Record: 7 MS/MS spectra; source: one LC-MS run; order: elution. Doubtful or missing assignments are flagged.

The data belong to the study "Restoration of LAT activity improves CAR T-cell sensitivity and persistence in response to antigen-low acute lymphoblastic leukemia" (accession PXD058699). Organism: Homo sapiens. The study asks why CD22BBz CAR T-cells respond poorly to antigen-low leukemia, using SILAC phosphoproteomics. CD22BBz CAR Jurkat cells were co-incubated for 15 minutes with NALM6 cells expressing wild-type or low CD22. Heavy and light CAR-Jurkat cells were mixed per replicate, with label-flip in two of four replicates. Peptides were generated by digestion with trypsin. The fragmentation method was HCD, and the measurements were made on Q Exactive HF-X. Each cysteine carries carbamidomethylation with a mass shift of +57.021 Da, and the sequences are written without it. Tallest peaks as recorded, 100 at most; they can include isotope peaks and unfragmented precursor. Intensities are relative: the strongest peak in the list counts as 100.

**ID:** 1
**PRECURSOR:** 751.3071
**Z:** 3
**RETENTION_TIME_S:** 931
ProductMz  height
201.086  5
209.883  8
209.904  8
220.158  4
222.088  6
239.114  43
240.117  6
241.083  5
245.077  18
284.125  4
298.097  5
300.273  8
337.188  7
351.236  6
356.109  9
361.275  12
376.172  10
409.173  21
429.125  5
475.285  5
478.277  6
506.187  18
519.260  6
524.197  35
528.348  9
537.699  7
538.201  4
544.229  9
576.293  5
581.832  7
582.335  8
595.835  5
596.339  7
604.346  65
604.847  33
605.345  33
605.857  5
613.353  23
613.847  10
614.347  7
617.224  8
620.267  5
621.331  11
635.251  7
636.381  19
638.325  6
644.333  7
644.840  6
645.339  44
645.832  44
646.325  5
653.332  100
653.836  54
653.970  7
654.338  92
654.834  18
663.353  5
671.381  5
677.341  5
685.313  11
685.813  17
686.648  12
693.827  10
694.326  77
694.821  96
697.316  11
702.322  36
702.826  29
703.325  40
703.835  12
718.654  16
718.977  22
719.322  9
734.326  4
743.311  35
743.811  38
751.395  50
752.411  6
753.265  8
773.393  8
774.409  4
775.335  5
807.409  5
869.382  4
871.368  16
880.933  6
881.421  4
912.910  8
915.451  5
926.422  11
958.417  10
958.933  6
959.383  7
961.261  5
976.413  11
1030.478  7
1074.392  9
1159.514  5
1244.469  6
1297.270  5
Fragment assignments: b2 (239.11), y11-NH3++ iso2 (703.33), y11-NH3++ (702.32), y11-NH3++ iso1 (702.83), p-H3PO4+++ (718.65), y3 (361.28), y15-H3PO4++ (958.42), b3 (376.17), y8 (1030.48), b2 iso1 (240.12), b10-H3PO4++ (620.27), y10++ (646.33), y9 (1159.51), y5 (671.38), y7 (915.45)
Sequence: THHCS(+79.97)EEK(+4.03)EDEDYM(+15.99)PIK(+4.03) - possible, 40%

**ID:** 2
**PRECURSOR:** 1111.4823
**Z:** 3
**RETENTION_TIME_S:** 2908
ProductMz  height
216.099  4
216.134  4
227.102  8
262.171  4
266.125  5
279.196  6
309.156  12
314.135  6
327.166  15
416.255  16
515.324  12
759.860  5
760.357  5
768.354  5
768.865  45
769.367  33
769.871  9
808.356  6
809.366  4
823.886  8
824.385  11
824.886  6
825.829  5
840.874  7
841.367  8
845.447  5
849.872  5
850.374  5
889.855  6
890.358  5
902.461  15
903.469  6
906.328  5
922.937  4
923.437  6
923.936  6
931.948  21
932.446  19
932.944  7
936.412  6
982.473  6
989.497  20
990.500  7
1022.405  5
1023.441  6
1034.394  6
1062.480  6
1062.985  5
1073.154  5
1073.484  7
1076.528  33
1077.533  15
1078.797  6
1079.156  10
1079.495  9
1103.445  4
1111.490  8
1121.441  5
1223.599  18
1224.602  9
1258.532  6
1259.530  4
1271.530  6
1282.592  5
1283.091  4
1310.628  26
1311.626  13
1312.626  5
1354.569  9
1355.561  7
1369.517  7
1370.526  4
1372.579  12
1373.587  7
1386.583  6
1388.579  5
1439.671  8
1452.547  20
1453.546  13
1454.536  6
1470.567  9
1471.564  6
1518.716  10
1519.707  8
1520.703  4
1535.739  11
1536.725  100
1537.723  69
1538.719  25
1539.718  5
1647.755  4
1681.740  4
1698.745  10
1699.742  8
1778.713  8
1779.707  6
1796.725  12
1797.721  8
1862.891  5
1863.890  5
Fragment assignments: y14 (1536.73), y14 iso1 (1537.72), y14++ (768.87), y10 (1076.53), y14++ iso1 (769.37), y12 (1310.63), y14 iso2 (1538.72), y17++ (931.95), y9 (989.50), b13-H2O (1452.55), y17++ iso1 (932.45), y11 (1223.60), y3 (416.26), internal PTQ (327.17), y10 iso1 (1077.53), y8 (902.46), y12 iso1 (1311.63), b13-H2O iso1 (1453.55), internal PTQ-H2O (309.16), y4 (515.32), b13-H3PO4 (1372.58), b16 (1796.73), y15-NH3++ (824.39), y14-H2O (1518.72), b16-H3PO4 (1698.75), y14++ iso2 (769.87), b13 (1470.57), y11 iso1 (1224.60), b16-H3PO4 iso1 (1699.74), b16 iso1 (1797.72), p+++ (1111.49), y13 (1439.67), internal PE (227.10), y15-H2O++ (823.89), b16-H2O (1778.71), y14-H2O iso1 (1519.71), y17++ iso2 (932.94), y9 iso1 (990.50), b13-H3PO4 iso1 (1373.59), b12 (1369.52), b12-H3PO4 (1271.53), y2 (279.20), internal PES (314.14), b9 (1034.39), y15-NH3++ iso1 (824.89), b16-H2O iso1 (1779.71), y8 iso1 (903.47), b9-H3PO4 (936.41), b16-H2O++ (889.86), b8-H3PO4 (808.36), y17-NH3++ (923.44), b10-H3PO4 (1023.44), b13 iso1 (1471.56), y18++ (982.47), y17-NH3++ iso1 (923.94), y7 (845.45), y14 iso3 (1539.72), b16-H2O++ iso1 (890.36), y14-H2O++ (759.86), y23++ (1282.59), y17 (1862.89), b16-H3PO4++ iso1 (850.37), b15-H2O++ (825.83), b8 (906.33), y17 iso1 (1863.89), y14-H2O++ iso1 (760.36), internal HQ (266.13), b10 (1121.44), y12 iso2 (1312.63), b16-H3PO4++ (849.87), y23++ iso1 (1283.09), y17-H2O++ (922.94), y14-H2O iso2 (1520.70), y15-NH3 (1647.76), b2 (216.10), y2-NH3 (262.17), b8-H3PO4 iso1 (809.37), b12 iso1 (1370.53)
Sequence: TNSDS(+79.97)ALHQSTM(+15.99)TPTQPESFSSGSQDVHQK(+4.03) - possible, 50%; else TNS(+79.97)DSALHQSTM(+15.99)TPTQPESFSSGSQDVHQK(+4.03) - possible, 45%
These differ only in where the modification sits.
Species: Homo sapiens

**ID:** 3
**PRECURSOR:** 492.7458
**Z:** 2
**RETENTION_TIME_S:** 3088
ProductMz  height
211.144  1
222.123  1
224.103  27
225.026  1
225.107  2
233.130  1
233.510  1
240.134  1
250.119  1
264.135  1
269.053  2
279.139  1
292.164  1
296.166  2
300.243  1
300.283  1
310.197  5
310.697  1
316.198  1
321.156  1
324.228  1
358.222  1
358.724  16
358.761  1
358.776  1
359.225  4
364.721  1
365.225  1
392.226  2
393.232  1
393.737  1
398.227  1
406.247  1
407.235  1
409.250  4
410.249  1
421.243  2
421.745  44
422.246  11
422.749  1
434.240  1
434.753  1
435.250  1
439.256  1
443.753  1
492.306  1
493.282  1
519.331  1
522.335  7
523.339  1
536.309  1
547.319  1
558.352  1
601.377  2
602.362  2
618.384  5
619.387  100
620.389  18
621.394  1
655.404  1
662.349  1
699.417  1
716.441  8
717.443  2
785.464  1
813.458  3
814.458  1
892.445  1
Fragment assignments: y5 (619.39), y5 iso1 (620.39), y6++ (358.72), y6 (716.44), y4 (522.34), y5++ (310.20), y3 (409.25), y6++ iso1 (359.23), y6 iso1 (717.44), b2 (269.05), y2 (296.17), y5-NH3 (602.36), y3-NH3 (392.23), y5-H2O (601.38), y5 iso2 (621.39), internal PL (211.14), y5++ iso1 (310.70), internal PPLLD (536.31), y4 iso1 (523.34), y2-NH3 (279.14), internal PLLD (439.26), y7-H3PO4 (785.46), y6-NH3 (699.42), internal PLL (324.23), p-H3PO4++ (443.75)
Sequence: TS(+79.97)PPLLDR(+6.02) - likely, 75%; else T(+79.97)SPPLLDR(+6.02) - unlikely, 25%
These differ only in where the modification sits.
Species: Homo sapiens

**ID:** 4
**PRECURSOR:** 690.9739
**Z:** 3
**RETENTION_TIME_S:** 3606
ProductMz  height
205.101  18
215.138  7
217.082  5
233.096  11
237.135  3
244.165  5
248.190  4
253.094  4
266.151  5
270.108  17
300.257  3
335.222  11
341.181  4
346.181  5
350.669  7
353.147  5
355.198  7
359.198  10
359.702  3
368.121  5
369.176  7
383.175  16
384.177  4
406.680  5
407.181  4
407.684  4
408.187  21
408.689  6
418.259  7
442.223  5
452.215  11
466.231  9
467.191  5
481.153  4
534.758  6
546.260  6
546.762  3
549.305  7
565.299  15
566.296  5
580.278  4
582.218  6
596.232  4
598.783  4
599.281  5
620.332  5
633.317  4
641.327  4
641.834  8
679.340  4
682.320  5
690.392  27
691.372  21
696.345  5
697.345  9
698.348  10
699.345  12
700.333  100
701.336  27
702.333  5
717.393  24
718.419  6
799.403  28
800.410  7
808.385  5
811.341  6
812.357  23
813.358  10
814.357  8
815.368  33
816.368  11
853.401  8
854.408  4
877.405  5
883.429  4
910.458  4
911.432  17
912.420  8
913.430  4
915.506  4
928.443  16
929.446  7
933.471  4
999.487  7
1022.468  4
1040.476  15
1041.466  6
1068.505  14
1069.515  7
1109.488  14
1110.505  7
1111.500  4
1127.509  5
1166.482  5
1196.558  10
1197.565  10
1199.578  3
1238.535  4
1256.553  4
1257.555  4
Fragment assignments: y7 (815.37), y7-H3PO4 (717.39), b7 (812.36), y7++ (408.19), a2 (205.10), b8 (911.43), b9 (1040.48), b10-H2O (1109.49), y7 iso1 (816.37), y3 (335.22), b2 (233.10), y7-H3PO4++ (359.20), b7 iso1 (813.36), b6 (697.35), b7 iso2 (814.36), y5-H3PO4 (549.31), y4-H3PO4 (418.26), y7++ iso1 (408.69), b10 (1127.51), internal VHDD (467.19), b7++ (406.68), b3 (346.18), y6-H3PO4 (620.33), internal HDD (368.12), b11 (1256.55), b7++ iso2 (407.68), internal PAMT(+79.97) (481.15), b7++ iso1 (407.18), b11-H2O (1238.54), b11 iso1 (1257.56), b9-H2O (1022.47), y9-H3PO4 (933.47), y7-H3PO4++ iso1 (359.70)
Sequence: TMIVHDDVESEPAMT(+79.97)PSK(+4.03) - probable, 95%
Modified residues: phosphorylation on T15 and a SILAC label on K18; Elemental formula: C83H132[2H]4N21O34PS2; Monoisotopic mass: 2069.8989 Da; Error: +0.5 ppm; Matched intensity: 34%; Bonds covered: 9 of 17; Species: Homo sapiens

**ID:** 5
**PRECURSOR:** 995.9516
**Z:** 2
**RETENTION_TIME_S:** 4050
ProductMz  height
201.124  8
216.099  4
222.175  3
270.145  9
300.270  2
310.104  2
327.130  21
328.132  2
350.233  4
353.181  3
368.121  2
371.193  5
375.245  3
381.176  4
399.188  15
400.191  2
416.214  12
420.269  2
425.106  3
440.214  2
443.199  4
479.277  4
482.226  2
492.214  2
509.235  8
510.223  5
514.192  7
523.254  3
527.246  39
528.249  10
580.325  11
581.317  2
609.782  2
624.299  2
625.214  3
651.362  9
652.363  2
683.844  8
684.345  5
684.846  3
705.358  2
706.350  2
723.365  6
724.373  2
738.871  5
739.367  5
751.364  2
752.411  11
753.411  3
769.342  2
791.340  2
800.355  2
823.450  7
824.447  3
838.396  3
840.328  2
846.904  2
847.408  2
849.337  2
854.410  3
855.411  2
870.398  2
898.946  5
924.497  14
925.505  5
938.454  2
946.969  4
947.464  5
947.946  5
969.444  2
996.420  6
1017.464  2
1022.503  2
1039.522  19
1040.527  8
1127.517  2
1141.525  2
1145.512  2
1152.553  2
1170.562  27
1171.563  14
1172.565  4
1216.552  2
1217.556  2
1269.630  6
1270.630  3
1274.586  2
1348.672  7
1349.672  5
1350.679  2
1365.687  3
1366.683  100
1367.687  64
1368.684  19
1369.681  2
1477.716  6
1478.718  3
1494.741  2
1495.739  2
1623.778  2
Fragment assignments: y13 (1366.68), y13 iso1 (1367.69), b5-H3PO4 (527.25), y11 (1170.56), y13 iso2 (1368.68), y10 (1039.52), b4-H3PO4 (399.19), y9 (924.50), y11 iso1 (1171.56), y5 (580.33), y7 (752.41), b5-H3PO4 iso1 (528.25), y6 (651.36), b3-H3PO4 (270.15), y10 iso1 (1040.53), y13++ (683.84), b2 (201.12), y8 (823.45), y13-H2O (1348.67), y12 (1269.63), y14-NH3 (1477.72), b7-H3PO4 (723.37), y13-H2O iso1 (1349.67), p-H3PO4++ iso1 (947.46), y13++ iso1 (684.35), y14-H2O++ (738.87), y9 iso1 (925.51), y14-H2O++ iso1 (739.37), y4 (479.28), p-H3PO4++ (946.97), y3 (350.23), internal PVMD (443.20), y11 iso2 (1172.57), internal S(+79.97)EQ (425.11), b8-H3PO4 (854.41), y12 iso1 (1270.63), y14-NH3 iso1 (1478.72), y7 iso1 (753.41), y2 (222.18), y8 iso1 (824.45), y13++ iso2 (684.85), y14 (1494.74), y6 iso1 (652.36), y11-H2O (1152.55), b4-H3PO4 iso1 (400.19), y14 iso1 (1495.74), y16-H3PO4++ iso1 (847.41), y16-H3PO4++ (846.90), y10-NH3 (1022.50), y13 iso3 (1369.68), b6-H3PO4 (624.30), b3 (368.12), b8-H3PO4 iso1 (855.41), y13-H2O iso2 (1350.68), b9-H3PO4 (969.44), b11-H3PO4 (1141.53), b7-H3PO4 iso1 (724.37), y15 (1623.78)
Sequence: SLS(+79.97)EQPVMDTATATEQAK(+4.03) - confident, 98%
Modified residues: phosphorylation on S3 and a SILAC label on K18; Elemental formula: C78H128[2H]4N21O35PS; Monoisotopic mass: 1989.8904 Da; Error: -0.9 ppm; Matched intensity: 78%; Bonds covered: 15 of 17; Species: Homo sapiens

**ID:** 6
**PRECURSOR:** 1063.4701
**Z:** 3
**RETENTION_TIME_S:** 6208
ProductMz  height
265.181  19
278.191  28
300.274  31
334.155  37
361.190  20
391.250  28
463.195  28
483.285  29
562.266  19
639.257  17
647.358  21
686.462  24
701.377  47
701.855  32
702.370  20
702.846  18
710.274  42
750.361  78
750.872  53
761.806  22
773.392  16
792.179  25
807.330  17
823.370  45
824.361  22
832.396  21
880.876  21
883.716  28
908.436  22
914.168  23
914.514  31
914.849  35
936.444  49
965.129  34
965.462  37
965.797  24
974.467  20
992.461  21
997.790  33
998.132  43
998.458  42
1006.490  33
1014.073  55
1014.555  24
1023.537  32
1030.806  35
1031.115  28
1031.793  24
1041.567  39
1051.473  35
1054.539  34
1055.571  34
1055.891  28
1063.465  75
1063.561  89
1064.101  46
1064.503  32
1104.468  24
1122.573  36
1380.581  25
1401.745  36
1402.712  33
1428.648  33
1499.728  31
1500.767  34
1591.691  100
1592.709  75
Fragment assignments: b14-H3PO4 (1591.69), y13++ (750.36), p+++ (1063.47), b8 (936.44), y13-H3PO4++ (701.38), b6 (710.27), y9 (1041.57), y13-H3PO4 (1401.75), p-H3PO4+++ (1030.81), b9 (1051.47), y13 (1499.73), y4 (483.29), y2 (265.18)
Sequence: HEDEQALLDQNS(+79.97)QTPPPS(+79.97)PFSVQAFNK(+4.03) - likely, 75%; else HEDEQALLDQNSQT(+79.97)PPPS(+79.97)PFSVQAFNK(+4.03) - unlikely, 15%
These differ only in where the modification sits.
Species: Homo sapiens

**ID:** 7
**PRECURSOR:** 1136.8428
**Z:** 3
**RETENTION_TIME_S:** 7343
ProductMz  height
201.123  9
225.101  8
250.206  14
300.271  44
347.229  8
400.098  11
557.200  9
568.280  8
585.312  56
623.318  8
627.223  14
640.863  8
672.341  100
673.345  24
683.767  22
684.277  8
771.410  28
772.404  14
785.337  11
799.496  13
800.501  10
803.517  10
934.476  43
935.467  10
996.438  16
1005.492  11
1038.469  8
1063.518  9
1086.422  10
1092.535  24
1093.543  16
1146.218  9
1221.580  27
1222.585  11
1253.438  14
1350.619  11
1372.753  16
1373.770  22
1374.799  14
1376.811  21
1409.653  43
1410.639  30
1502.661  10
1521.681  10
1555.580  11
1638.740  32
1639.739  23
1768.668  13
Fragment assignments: y6 (672.34), y5 (585.31), y13 (1409.65), y8 (934.48), y15 (1638.74), y7 (771.41), y11 (1221.58), y6 iso1 (673.35), y10 (1092.54), y15 iso1 (1639.74), y10 iso1 (1093.54), b11-H2O (1253.44), b3 (400.10), y9 (1005.49), y11 iso1 (1222.59), b10-H3PO4 (1086.42), internal SL (201.12), y5-NH3 (568.28)
Sequence: AM(+15.99)T(+79.97)PEQEETASLLSSVTQGMESAYVSPSGYR(+6.02) - probable, 85%
Modified residues: oxidation on M2, phosphorylation on T3 and a heavy SILAC label on R31; Elemental formula: C133[13C]6H221N36O57PS2; Monoisotopic mass: 3407.4882 Da; Error: +5.4 ppm; Matched intensity: 54%; Bonds covered: 10 of 30; Species: Homo sapiens